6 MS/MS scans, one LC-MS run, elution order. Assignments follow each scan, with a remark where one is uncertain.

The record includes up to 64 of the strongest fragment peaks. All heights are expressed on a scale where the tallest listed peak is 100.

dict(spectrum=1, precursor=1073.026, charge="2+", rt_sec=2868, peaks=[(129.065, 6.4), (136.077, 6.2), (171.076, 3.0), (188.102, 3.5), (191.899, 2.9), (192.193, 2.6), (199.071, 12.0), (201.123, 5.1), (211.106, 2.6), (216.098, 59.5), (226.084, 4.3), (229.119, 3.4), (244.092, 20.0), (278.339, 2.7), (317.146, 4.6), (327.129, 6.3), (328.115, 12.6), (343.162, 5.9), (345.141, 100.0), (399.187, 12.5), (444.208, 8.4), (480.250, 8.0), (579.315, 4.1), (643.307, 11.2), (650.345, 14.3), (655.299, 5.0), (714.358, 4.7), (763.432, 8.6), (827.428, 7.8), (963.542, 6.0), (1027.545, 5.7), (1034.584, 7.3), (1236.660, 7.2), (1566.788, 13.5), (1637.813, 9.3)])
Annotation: 480.250 is y4; 643.307 is y5; 714.358 is y6; 827.428 is y7; 1027.545 is y9; 216.098 is b2; 345.141 is b3; 444.208 is b4; 579.315 is y5-CH4SO; 763.432 is y7-CH4SO; 1034.584 is y10-CH4SO; 199.071 is b2-NH3; 327.129 is b3-H2O; 328.115 is b3-NH3; 188.102 is a2; 317.146 is a3; 129.065 is AG internal; 201.123 is TV internal; 211.106 is EV-H2O internal; 226.084 is NE-H2O internal; 229.119 is EV internal; 244.092 is NE internal; 343.162 is NEV internal; 136.077 is imm. Y
Best match: TNEVAGDGTTTATVLAYSM[+15.9949]VK
Conf.: 0.90
Calculated mass: 2144.0307 Da; Protein: Chaperonin GroEL (groEL, S5ZQ70)

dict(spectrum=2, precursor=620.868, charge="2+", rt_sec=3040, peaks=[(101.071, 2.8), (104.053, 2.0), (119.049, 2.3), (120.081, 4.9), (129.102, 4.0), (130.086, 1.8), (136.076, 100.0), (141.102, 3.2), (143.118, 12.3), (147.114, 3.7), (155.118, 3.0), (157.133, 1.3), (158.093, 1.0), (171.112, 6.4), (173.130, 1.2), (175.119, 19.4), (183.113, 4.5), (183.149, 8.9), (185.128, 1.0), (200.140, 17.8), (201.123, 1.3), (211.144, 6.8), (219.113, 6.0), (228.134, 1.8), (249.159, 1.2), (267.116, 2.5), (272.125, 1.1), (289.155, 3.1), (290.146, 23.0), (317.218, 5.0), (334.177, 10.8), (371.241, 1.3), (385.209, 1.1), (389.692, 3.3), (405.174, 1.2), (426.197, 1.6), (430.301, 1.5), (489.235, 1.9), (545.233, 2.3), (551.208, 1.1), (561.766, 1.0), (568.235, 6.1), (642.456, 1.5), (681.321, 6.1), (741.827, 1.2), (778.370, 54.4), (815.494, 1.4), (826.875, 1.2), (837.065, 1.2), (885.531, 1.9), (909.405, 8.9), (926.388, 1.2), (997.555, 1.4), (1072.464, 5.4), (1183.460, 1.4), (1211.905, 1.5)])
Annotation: 147.114 is y1; 317.218 is y3; 430.301 is y4; 642.456 is y6; 885.531 is y9; 228.134 is b2; 129.102 is y1-H2O; 130.086 is y1-NH3; 681.321 is b7-NH3; 200.140 is a2; 101.071 is imm. Q
Best match: NIQAGDVLIGLK
Conf.: 0.90
Calculated mass: 1239.7187 Da; Protein: Phosphoribosylformylglycinamidine cyclo-ligase (purM, S5ZPE2)
Likely interfering peptide: GLYMPLYDDR/2 at m/z 621.80, with 171.112 is b2; 175.119 is y1; 290.146 is y2; 334.177 is b3; 405.174 is y3; 568.235 is y4; 778.370 is y6

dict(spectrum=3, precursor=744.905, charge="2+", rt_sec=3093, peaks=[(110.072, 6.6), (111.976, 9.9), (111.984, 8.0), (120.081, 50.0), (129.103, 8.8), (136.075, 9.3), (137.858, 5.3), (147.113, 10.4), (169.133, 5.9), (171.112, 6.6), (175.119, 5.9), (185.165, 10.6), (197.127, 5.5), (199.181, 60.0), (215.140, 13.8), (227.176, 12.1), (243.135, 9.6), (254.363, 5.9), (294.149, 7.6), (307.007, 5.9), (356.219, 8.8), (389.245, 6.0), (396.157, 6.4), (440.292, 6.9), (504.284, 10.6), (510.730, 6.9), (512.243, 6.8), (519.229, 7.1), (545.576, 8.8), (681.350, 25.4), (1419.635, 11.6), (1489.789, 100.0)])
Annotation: 147.113 is y1; 294.149 is y2; 504.284 is y4; 227.176 is b2; 356.219 is b3; 129.103 is y1-H2O; 199.181 is a2
Best match: LIELSDLNSPIM[+15.9949]K
Conf.: 0.85
Calculated mass: 1487.7905 Da; Protein: HD domain-containing protein (TPE_1830, S6A8R8)

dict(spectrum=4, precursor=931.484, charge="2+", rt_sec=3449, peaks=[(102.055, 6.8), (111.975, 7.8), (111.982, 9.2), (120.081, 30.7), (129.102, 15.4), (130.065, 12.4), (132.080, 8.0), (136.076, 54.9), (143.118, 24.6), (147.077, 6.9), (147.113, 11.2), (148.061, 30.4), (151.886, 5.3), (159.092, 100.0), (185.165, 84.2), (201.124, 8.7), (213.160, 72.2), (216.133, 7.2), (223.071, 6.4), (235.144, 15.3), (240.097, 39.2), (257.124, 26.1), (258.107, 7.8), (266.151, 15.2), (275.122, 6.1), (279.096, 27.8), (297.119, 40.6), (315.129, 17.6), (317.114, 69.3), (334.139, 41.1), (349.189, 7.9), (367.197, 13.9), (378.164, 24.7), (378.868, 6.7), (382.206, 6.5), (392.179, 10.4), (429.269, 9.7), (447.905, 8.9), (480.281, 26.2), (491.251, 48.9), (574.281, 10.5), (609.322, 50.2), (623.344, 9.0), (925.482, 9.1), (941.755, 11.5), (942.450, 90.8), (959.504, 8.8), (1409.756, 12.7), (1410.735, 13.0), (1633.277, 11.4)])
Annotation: 148.061 is y1; 334.139 is y2; 942.450 is y8; 213.160 is b2; 491.251 is b4; 185.165 is a2; 216.133 is SK internal; 266.151 is PPA internal; 279.096 is YD internal; 367.197 is PPAT internal; 378.164 is VYD internal; 392.179 is YDI internal; 480.281 is PPATI internal; 609.322 is PPATIE internal; 102.055 is imm. E; 136.076 is imm. Y; 159.092 is imm. W
Best match: IVYDITSKPPATIEWE
Conf.: 0.80

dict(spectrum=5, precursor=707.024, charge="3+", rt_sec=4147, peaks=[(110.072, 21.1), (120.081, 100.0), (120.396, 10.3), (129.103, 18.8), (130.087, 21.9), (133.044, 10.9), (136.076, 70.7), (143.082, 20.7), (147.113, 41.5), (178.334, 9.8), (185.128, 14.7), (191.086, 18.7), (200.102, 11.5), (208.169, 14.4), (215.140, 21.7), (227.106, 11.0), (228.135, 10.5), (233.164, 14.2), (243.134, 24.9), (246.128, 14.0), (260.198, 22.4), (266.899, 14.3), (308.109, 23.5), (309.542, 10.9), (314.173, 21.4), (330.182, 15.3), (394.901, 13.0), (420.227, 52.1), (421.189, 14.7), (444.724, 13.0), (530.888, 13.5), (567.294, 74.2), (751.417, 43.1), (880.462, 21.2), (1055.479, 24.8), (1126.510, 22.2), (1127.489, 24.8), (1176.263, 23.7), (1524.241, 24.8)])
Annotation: 147.113 is y1; 260.198 is y2; 420.227 is y3; 567.294 is y4; 751.417 is y6; 880.462 is y7; 1055.479 is b11; 1126.510 is b12; 129.103 is y1-H2O; 130.087 is y1-NH3; 191.086 is a2; 143.082 is AA internal; 185.128 is AL internal; 200.102 is GAA internal; 215.140 is LE-CO internal; 243.134 is LE internal; 308.109 is FC[+57.0215] internal; 314.173 is ALE internal; 421.189 is IFC[+57.0215] internal; 110.072 is imm. H; 120.081 is imm. F; 133.044 is imm. C(cam)
Best match: SMIGHC[+57.0215]LGAAGALEAIFC[+57.0215]IK
Conf.: 0.90
Calculated mass: 2118.0424 Da; Protein: 3-oxoacyl-[acyl-carrier-protein] synthase 2 (fabF, S6A152)

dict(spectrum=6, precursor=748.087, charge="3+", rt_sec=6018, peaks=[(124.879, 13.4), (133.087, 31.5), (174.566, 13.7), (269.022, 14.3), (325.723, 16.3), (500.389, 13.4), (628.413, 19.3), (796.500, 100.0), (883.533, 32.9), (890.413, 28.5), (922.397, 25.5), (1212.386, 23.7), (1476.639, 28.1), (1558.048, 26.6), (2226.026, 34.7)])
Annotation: 628.413 is y6; 796.500 is y8; 883.533 is y9; 890.413 is b9
Best match: YGLDDAIAAIATALSPAALGIVR
Conf.: 0.60

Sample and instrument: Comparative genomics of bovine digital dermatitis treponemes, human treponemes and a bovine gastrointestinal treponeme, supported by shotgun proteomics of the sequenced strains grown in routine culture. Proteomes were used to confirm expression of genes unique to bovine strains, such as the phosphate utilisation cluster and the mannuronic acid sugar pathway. Sample details: organism: Treponema pedis; material: cell pellet. Cleavage enzyme: trypsin. Mass spectrometer: Q Exactive.